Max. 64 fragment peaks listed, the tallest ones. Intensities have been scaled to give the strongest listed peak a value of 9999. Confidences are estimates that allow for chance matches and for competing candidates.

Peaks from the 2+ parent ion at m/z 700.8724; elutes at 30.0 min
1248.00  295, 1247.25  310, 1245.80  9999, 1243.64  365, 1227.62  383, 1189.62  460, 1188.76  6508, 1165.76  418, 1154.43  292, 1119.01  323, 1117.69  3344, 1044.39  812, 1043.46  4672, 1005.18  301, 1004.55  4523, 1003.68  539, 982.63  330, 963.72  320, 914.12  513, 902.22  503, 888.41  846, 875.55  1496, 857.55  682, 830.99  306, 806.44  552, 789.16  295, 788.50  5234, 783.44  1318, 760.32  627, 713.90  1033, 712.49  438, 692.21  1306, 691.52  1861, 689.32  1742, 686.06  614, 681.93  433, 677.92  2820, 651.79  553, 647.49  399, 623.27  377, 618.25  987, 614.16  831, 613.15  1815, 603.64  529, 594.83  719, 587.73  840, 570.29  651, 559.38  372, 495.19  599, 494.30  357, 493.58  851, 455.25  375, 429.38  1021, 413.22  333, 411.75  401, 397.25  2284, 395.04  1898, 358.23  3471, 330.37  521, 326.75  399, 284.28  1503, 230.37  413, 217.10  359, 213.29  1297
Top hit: (+229.16)-QPYAVSELAGH
Confidence in the match: 99%
Other candidates: none close
Mods: a TMT 6/10/11-plex tag on the N-terminus
Molecular formula: C60[13C]4H98N15[15N]O19
Matched intensity: 69%
Bonds covered: 10 of 10
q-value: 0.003
Precursor neutral mass: 1399.730 Da
Peak labels: 213.29: y2+ | 284.28: y3+ | 330.37: a1+ | 358.23: b1+ | 397.25: y4+ | 455.25: b2+ | 613.15: y6+ | 614.16: y6+ M+1 | 618.25: b3+ | 689.32: b4+ | 692.21: precursor-H2O++ | 712.49: y7+ | 783.44: y8+ | 788.50: b5+ | 857.55: b6-H2O+ | 875.55: b6+ | 1004.55: b7+ | 1043.46: y10+ | 1044.39: y10+ M+1 | 1117.69: b8+ | 1188.76: b9+ | 1189.62: b9+ M+1 | 1227.62: b10-H2O+ | 1245.80: b10+

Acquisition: The study's record names Homo sapiens and Mus musculus. Conditions of this sample: material: sorted blood reticulocytes; method: TMT multiplexed, SPS-MS3 with FAIMS; fraction: BPRP fraction 11. Protease for the digest: trypsin. Fragmentation used: CID. Fragments were measured at unit resolution, so match them within 0.5 m/z.